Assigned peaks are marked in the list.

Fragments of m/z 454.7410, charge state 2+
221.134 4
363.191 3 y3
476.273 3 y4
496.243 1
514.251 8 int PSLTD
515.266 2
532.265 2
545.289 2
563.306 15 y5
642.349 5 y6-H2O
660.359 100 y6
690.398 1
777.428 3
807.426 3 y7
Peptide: TFPSLTDK
Probability: 99%
Runners-up: nothing close
PTMs: none; Elemental formula: C41H65N9O14; Calculated mass: 907.4651 Da; Share of listed intensity explained: 90%; Precursor neutral mass: 907.467 Da

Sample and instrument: organism=Phytophthora nicotianae. Experimental condition: material: zoospore flagella membrane fraction; time: zoospore stage; medium: V8 liquid medium, then 2% water agar for 7 days, zoospores released in water; extract: membrane-enriched (Mem-PER), SDS-PAGE gel band in-gel tryptic digest. Protein cleavage by trypsin. Which instrument? timsTOF Pro.